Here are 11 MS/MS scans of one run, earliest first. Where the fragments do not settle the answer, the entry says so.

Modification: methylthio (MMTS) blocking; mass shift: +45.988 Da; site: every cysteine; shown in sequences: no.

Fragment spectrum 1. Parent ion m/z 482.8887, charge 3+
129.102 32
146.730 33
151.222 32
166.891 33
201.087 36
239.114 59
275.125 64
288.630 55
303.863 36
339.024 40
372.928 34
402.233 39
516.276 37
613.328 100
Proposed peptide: HHTEAEEPNGPTK
Conf.: fairly high, 90%
Competing matches: none close
Calculated monoisotopic mass: 1445.6535 Da; Mass error: -6.4 ppm; Share of listed intensity explained: 67%; Neutral mass: 1445.644 Da
Marked peaks:
mz,ion
402.233,y4
516.276,y5
613.328,y6
275.125,b2
288.630,b5^2+
129.102,y1-H2O
201.087,internal EA
239.114,internal HT

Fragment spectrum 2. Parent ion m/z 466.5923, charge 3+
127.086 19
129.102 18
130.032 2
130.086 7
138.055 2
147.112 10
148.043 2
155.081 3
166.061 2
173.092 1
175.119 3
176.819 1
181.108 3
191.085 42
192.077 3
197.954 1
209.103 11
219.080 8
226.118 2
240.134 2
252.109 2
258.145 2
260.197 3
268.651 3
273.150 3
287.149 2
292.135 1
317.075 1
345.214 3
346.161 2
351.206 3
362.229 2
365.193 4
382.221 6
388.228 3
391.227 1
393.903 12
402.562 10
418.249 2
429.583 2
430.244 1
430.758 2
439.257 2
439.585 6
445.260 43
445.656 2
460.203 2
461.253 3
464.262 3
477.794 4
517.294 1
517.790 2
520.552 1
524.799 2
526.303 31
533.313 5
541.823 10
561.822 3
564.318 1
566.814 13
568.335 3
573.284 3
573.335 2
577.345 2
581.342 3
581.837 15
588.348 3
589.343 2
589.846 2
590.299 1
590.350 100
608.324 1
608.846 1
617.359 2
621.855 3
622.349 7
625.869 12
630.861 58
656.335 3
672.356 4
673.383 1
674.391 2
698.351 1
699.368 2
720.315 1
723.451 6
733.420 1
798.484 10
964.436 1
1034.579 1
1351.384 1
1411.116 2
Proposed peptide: M(ox)APQRPLSRPTK
Conf.: fairly high, 95%
Competing matches: none close
Calculated monoisotopic mass: 1396.7609 Da; Mass error: -4.2 ppm; Share of listed intensity explained: 53%; Neutral mass: 1396.755 Da
Marked peaks:
mz,ion
147.112,y1
345.214,y3
588.348,y5
798.484,y7
477.794,y8^2+
541.823,y9^2+
590.350,y10^2+
393.903,y10^3+
625.869,y11^2+
219.080,b2
129.102,y1-H2O
130.086,y1-NH3
391.227,y7-NH3^2+
533.313,y9-NH3^2+
581.342,y10-H2O^2+
581.837,y10-NH3^2+
617.359,y11-NH3^2+
155.081,b2-CH4SO
292.135,b5-NH3^2+
191.085,a2
445.260,parent-CH4SO^3+
226.118,internal PQ
382.221,internal PQR

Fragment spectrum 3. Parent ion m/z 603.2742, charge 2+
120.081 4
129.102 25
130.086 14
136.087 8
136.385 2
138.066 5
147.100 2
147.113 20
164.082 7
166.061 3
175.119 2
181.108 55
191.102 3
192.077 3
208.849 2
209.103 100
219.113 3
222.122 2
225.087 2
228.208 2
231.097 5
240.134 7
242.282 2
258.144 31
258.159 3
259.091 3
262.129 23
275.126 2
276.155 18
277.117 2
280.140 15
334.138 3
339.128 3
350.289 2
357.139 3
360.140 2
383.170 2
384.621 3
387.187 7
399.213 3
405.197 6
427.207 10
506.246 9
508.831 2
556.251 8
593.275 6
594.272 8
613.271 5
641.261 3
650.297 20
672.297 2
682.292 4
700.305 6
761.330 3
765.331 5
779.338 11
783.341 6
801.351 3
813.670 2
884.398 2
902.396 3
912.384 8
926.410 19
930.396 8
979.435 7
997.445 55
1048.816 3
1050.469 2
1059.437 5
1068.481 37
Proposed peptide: HARTDEAMM(ox)K
Conf.: very low, 15%
Competing matches: HARTDEAM(ox)MK (very low, 5%); HATRDEAMM(ox)K (very low, 5%); something unlisted (medium, 75%)
Neutral mass: 1204.534 Da
Marked peaks for the first candidate:
mz,ion
147.113,y1
997.445,y8
1068.481,y9
209.103,b2
1059.437,b9
129.102,y1-H2O
130.086,y1-NH3
979.435,y8-H2O
1050.469,y9-H2O
181.108,a2
594.272,parent-H2O^2+

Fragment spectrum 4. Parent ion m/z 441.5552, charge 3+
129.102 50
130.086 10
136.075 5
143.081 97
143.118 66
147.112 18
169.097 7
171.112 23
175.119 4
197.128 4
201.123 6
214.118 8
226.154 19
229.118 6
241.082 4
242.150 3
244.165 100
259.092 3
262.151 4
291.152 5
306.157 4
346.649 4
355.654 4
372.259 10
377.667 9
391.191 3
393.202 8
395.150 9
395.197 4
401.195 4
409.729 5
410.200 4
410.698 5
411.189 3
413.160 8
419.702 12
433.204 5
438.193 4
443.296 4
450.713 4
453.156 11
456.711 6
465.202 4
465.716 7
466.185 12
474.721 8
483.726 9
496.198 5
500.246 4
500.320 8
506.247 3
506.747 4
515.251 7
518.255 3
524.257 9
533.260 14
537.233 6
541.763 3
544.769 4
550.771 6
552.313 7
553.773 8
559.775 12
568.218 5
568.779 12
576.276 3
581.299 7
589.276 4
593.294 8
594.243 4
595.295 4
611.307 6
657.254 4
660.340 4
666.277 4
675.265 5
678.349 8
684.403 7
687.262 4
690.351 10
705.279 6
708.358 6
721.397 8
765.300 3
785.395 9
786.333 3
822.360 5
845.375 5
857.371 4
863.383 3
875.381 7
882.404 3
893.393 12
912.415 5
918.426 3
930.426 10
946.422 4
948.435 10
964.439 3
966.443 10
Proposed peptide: not identified
Neutral mass: 1321.644 Da

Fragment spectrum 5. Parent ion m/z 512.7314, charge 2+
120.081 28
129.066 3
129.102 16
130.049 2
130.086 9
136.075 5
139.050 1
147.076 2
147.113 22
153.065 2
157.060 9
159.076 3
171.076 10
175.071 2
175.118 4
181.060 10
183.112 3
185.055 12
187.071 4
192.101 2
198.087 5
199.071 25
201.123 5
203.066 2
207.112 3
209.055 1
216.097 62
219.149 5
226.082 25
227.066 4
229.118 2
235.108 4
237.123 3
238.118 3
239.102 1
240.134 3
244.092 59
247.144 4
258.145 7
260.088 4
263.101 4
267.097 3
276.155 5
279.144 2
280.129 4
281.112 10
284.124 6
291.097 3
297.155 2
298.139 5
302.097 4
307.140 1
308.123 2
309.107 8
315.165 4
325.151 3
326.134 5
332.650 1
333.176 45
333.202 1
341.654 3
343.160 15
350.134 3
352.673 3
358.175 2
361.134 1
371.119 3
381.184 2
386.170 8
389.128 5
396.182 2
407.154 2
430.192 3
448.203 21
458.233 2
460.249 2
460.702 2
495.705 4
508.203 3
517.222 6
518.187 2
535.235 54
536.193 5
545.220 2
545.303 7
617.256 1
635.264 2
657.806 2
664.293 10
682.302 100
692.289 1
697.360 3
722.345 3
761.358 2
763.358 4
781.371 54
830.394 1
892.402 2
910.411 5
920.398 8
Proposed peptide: NEVFSDGEK
Conf.: high, 99%
Competing matches: none close
Calculated monoisotopic mass: 1023.4509 Da; Mass error: -2.6 ppm; Share of listed intensity explained: 75%; Neutral mass: 1023.448 Da
Marked peaks:
mz,ion
147.113,y1
276.155,y2
333.176,y3
448.203,y4
535.235,y5
682.302,y6
341.654,y6^2+
781.371,y7
910.411,y8
244.092,b2
343.160,b3
692.289,b6
129.102,y1-H2O
130.086,y1-NH3
258.145,y2-H2O
430.192,y4-H2O
517.222,y5-H2O
664.293,y6-H2O
332.650,y6-H2O^2+
763.358,y7-H2O
892.402,y8-H2O
226.082,b2-H2O
227.066,b2-NH3
325.151,b3-H2O
326.134,b3-NH3
216.097,a2
315.165,a3
159.076,internal GE-CO
175.071,internal SD-CO
185.055,internal SD-H2O
187.071,internal GE
201.123,internal EV-CO
203.066,internal SD
207.112,internal FS-CO
219.149,internal VF-CO
229.118,internal EV
235.108,internal FS
247.144,internal VF
260.088,internal SDG
302.097,internal DGE
350.134,internal FSD
389.128,internal SDGE
407.154,internal FSDG
120.081,imm(F)

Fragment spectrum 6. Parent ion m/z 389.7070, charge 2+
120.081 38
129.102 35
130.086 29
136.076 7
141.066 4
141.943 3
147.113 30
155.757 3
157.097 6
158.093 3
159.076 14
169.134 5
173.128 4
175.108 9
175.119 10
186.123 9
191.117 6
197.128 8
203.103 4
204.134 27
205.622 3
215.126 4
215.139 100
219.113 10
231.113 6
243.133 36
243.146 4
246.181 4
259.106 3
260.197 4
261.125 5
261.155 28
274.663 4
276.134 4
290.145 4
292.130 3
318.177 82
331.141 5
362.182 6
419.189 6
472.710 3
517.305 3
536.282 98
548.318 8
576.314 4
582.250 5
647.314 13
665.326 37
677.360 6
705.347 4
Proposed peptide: LEFAGGGK
Conf.: fairly high, 95%
Competing matches: none close
Calculated monoisotopic mass: 777.4021 Da; Mass error: -3.4 ppm; Share of listed intensity explained: 77%; Neutral mass: 777.399 Da
Marked peaks:
mz,ion
147.113,y1
204.134,y2
261.155,y3
318.177,y4
536.282,y6
665.326,y7
243.133,b2
129.102,y1-H2O
130.086,y1-NH3
186.123,y2-H2O
243.146,y3-H2O
647.314,y7-H2O
215.139,a2
191.117,internal FA-CO
219.113,internal FA
276.134,internal FAG
120.081,imm(F)

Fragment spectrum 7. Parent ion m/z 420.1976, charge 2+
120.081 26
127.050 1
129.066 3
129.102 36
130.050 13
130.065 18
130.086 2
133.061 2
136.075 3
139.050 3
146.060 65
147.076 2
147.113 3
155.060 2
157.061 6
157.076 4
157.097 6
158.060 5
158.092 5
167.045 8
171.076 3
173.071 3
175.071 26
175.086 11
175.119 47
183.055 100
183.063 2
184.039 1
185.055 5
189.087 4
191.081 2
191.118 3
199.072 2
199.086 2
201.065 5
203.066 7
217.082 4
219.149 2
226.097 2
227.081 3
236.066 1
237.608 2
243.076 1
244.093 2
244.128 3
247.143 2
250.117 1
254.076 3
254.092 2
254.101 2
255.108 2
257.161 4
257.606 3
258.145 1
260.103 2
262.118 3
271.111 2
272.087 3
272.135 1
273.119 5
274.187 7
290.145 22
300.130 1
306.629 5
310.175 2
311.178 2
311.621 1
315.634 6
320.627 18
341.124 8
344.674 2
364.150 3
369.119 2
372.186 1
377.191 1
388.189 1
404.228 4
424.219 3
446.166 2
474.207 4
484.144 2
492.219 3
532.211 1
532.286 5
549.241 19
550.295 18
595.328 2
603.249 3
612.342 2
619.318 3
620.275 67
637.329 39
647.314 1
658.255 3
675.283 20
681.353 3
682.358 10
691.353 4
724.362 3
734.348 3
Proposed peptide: DSSEFVR
Conf.: medium, 80%
Competing matches: something unlisted (very low, 20%)
Neutral mass: 838.381 Da
Marked peaks:
mz,ion
175.119,y1
274.187,y2
550.295,y4
637.329,y5
724.362,y6
203.066,b2
158.092,y1-NH3
257.161,y2-NH3
404.228,y3-NH3
532.286,y4-H2O
619.318,y5-H2O
185.055,b2-H2O
272.087,b3-H2O
175.071,a2
364.150,internal SEF
120.081,imm(F)

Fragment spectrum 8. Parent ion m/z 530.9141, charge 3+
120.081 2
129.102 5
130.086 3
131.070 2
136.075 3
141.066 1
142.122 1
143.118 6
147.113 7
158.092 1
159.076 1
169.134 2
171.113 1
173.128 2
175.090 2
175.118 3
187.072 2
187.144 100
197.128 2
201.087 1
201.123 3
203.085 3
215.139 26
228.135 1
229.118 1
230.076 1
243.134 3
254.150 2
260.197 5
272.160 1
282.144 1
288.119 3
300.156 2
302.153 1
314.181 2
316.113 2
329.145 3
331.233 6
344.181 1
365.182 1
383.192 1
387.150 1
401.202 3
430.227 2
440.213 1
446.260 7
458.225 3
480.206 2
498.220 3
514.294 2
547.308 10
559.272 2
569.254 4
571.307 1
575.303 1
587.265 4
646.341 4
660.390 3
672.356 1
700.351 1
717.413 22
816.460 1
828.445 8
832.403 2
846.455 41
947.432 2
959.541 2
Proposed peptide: MAVNDIDGEAEDAIK
Conf.: fairly high, 90%
Competing matches: none close
Calculated monoisotopic mass: 1589.7243 Da; Mass error: -2.4 ppm; Share of listed intensity explained: 14%; Neutral mass: 1589.720 Da
Marked peaks:
mz,ion
147.113,y1
260.197,y2
331.233,y3
446.260,y4
575.303,y5
646.341,y6
832.403,y8
947.432,y9
203.085,b2
302.153,b3
129.102,y1-H2O
130.086,y1-NH3
175.090,a2

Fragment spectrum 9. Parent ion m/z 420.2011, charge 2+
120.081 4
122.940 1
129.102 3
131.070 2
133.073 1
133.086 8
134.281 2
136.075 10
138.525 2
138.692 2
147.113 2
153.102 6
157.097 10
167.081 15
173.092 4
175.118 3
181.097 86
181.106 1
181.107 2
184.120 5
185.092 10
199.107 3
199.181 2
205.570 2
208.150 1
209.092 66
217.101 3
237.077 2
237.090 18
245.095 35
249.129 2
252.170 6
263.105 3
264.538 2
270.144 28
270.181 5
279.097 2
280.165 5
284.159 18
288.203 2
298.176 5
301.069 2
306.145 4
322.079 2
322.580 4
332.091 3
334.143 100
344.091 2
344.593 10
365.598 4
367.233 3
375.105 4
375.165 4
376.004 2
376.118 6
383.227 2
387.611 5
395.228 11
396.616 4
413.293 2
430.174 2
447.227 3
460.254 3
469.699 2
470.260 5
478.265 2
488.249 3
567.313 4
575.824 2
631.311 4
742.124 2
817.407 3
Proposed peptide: (pyro)-QPPSIPM(ox)A
Conf.: low, 60%
Competing matches: something unlisted (low, 40%)
Neutral mass: 838.388 Da
Marked peaks:
mz,ion
237.090,y2
334.143,y3
447.227,y4
631.311,y6
209.092,b2
306.145,b3
173.092,y2-CH4SO
270.144,y3-CH4SO
383.227,y4-CH4SO
470.260,y5-CH4SO
567.313,y6-CH4SO
375.165,b4-H2O
488.249,b5-H2O
181.097,a2
157.097,internal PS-CO
167.081,internal PS-H2O
185.092,internal PS
217.101,internal PM(ox)-CO
245.095,internal PM(ox)
280.165,internal PSI-H2O
298.176,internal PSI
395.228,internal PPSI

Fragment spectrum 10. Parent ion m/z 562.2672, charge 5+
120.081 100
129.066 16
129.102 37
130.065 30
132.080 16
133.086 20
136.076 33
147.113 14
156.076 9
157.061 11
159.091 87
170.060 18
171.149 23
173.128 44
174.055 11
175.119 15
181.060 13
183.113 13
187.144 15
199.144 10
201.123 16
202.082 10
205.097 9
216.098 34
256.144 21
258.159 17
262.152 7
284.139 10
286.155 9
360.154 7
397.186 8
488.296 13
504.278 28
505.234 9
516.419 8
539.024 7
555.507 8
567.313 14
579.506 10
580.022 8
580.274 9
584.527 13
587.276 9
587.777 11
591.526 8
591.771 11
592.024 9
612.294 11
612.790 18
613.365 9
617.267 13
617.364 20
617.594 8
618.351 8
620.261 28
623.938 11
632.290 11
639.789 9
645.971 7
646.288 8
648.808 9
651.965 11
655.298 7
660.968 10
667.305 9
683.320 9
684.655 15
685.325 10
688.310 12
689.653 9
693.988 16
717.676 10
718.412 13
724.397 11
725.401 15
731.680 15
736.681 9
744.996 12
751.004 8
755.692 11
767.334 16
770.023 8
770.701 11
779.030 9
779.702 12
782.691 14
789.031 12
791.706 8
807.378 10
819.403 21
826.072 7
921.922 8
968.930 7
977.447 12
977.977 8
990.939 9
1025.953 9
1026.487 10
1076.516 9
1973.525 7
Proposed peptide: no confident match
Neutral mass: 2806.300 Da

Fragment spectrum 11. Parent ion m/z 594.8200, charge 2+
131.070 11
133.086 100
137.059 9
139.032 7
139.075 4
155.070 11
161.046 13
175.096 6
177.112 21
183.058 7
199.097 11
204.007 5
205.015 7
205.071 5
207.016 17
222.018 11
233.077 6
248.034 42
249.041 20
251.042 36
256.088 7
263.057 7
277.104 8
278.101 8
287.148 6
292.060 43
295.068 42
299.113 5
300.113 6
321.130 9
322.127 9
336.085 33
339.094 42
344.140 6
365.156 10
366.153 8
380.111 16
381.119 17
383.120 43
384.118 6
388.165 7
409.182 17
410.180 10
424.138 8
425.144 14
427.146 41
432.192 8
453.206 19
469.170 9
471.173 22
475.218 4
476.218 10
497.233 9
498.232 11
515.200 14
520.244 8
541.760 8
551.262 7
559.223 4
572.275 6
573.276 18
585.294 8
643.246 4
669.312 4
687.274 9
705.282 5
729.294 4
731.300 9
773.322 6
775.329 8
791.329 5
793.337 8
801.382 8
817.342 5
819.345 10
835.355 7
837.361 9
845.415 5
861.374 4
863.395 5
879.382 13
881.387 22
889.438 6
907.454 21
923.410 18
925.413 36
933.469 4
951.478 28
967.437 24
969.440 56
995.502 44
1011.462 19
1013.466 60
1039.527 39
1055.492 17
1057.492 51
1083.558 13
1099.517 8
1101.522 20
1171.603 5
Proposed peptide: not identified
Neutral mass: 1187.625 Da

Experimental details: Species sampled: Marchantia polymorpha. Enzymatic digestion was performed using trypsin. Spectra were recorded on Orbitrap Exploris 480 using HCD fragmentation.